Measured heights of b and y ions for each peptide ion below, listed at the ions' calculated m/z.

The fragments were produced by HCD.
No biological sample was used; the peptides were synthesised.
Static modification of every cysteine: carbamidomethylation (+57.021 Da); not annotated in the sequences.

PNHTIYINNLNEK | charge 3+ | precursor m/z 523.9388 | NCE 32
731.3682 ... 999 = y6+ | 726.3569 ... 739 = b6+ | 563.2936 ... 529 = b5+ | 450.2096 ... 400 = b4+ |
390.1983 ... 360 = y3+ | 617.3253 ... 350 = y5+ | 844.4523 ... 330 = y7+ | 503.2824 ... 300 = y4+ |
349.1619 ... 240 = b3+ | 1007.5156 ... 170 = y8+ | 147.1128 ... 150 = y1+ | 276.1554 ... 140 = y2+ |
363.6821 ... 120 = b6++ | 282.1505 ... 90 = b5++ | 225.6084 ... 70 = b4++ | 839.4410 ... 40 = b7+ |
477.2456 ... 30 = b8++ | 212.1030 ... 20 = b2+ | 953.4839 ... 20 = b8+

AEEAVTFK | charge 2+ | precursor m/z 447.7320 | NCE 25
694.3770 ... 999 = y6+ | 201.0870 ... 659 = b2+ | 565.3344 ... 290 = y5+ | 395.2289 ... 270 = y3+ |
494.2973 ... 110 = y4+ | 294.1812 ... 100 = y2+ | 823.4196 ... 90 = y7+ | 330.1296 ... 80 = b3+ |
147.1128 ... 40 = y1+ | 401.1667 ... 30 = b4+ | 412.2134 ... 20 = y7++

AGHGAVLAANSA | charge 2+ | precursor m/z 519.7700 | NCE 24
475.2462 ... 999 = b11++ | 677.3729 ... 919 = b8+ | 748.4100 ... 849 = b9+ | 177.0870 ... 699 = y2+ |
862.4530 ... 619 = b10+ | 606.3358 ... 589 = b7+ | 431.7301 ... 539 = b10++ | 493.2518 ... 410 = b6+ |
291.1299 ... 370 = y3+ | 362.1670 ... 230 = y4+ | 374.7086 ... 220 = b9++ | 394.1833 ... 150 = b5+ |
339.1901 ... 140 = b8++

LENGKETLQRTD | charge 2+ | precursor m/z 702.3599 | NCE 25
581.2966 ... 999 = y10++ | 862.4265 ... 500 = y7+ | 635.8411 ... 290 = b11++ | 733.3839 ... 270 = y6+ |
645.8179 ... 220 = y11++ | 585.3173 ... 180 = b10++ | 243.1339 ... 170 = b2+ | 671.3359 ... 170 = b6+ |
1161.5858 ... 170 = y10+ | 1047.5430 ... 160 = y9+ | 519.2521 ... 150 = y4+ | 391.1936 ... 100 = y3+ |
542.2933 ... 100 = b5+ | 632.3362 ... 90 = y5+ | 1013.5262 ... 90 = b9+ | 524.2751 ... 80 = y9++ |
885.4677 ... 80 = b8+ | 357.1768 ... 70 = b3+ | 772.3835 ... 70 = b7+ | 990.5214 ... 60 = y8+ |
414.1983 ... 40 = b4+ | 495.7644 ... 30 = y8++

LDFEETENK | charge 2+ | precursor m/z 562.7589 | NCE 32
896.3996 ... 999 = y7+ | 1011.4266 ... 839 = y8+ | 229.1183 ... 789 = b2+ | 620.2886 ... 689 = y5+ |
749.3312 ... 609 = y6+ | 261.1557 ... 480 = y2+ | 491.2460 ... 430 = y4+ | 147.1128 ... 140 = y1+ |
390.1983 ... 140 = y3+ | 448.7034 ... 110 = y7++ | 376.1867 ... 90 = b3+ | 505.2293 ... 30 = b4+

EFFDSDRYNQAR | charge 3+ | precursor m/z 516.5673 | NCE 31
562.7576 ... 999 = y9++ | 636.2918 ... 859 = y10++ | 505.2441 ... 599 = y8++ | 175.1190 ... 120 = y1+ |
404.2146 ... 120 = y6++ | 461.7281 ... 90 = y7++ | 709.8260 ... 60 = y11++ | 488.2576 ... 50 = y4+ |
651.3209 ... 40 = y5+ | 277.1183 ... 30 = b2+ | 374.2146 ... 30 = y3+ | 246.1561 ... 20 = y2+

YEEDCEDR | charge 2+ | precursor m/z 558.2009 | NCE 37
823.2887 ... 999 = y6+ | 579.2191 ... 559 = y4+ | 952.3312 ... 500 = y7+ | 175.1190 ... 440 = y1+ |
694.2461 ... 400 = y5+ | 293.1132 ... 290 = b2+ | 290.1459 ... 250 = y2+ | 419.1885 ... 110 = y3+

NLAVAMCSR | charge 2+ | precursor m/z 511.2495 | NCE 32
794.3647 ... 999 = y7+ | 723.3276 ... 679 = y6+ | 624.2592 ... 669 = y5+ | 228.1343 ... 609 = b2+ |
299.1714 ... 390 = b3+ | 553.2221 ... 200 = y4+ | 277.1147 ... 190 = y4++ | 422.1816 ... 90 = y3+ |
175.1190 ... 60 = y1+ | 262.1510 ... 30 = y2+ | 398.2398 ... 30 = b4+ | 907.4488 ... 20 = y8+

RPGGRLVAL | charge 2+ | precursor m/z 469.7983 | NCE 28
782.4883 ... 999 = y8+ | 404.2510 ... 290 = b8++ | 391.7478 ... 260 = y8++ | 203.1390 ... 220 = y2+ |
132.1019 ... 160 = y1+ | 262.6562 ... 130 = b5++ | 368.7325 ... 120 = b7++ | 685.4355 ... 90 = y7+ |
319.1983 ... 60 = b6++ | 254.1611 ... 40 = b2+ | 311.1826 ... 20 = b3+ | 368.2041 ... 20 = b4+ |
524.3052 ... 20 = b5+ | 628.4141 ... 10 = y6+

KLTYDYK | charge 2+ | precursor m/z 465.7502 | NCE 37
310.1761 ... 999 = y2+ | 147.1128 ... 468 = y1+ | 425.2031 ... 197 = y3+ | 689.3141 ... 173 = y5+ |
802.3981 ... 111 = y6+ | 242.1863 ... 86 = b2+ | 588.2664 ... 86 = y4+ | 621.3243 ... 49 = b5+ |
343.2340 ... 25 = b3+ | 784.3876 ... 25 = b6+ | 506.2973 ... 12 = b4+

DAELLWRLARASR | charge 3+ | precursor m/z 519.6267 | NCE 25
187.0713 ... 999 = b2+ | 316.1139 ... 999 = b3+ | 508.2990 ... 666 = y8++ | 685.9044 ... 666 = y11++ |
621.3831 ... 555 = y10++ | 564.8411 ... 444 = y9++ | 175.1190 ... 333 = y1+ | 280.6668 ... 333 = y5++ |
333.1881 ... 333 = y3+ | 429.1980 ... 333 = b4+

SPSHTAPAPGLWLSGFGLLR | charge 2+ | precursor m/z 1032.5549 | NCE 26
1483.8420 ... 999 = y14+ | 581.2678 ... 500 = b6+ | 1315.7521 ... 333 = y12+ | 1554.8792 ... 278 = y15+ |
510.2307 ... 222 = b5+ | 896.9965 ... 222 = y17++ | 940.5125 ... 222 = y18++ | 749.3577 ... 166 = b8+ |
1655.9268 ... 166 = y16+ | 409.1830 ... 111 = b4+ | 1048.5939 ... 55 = y9+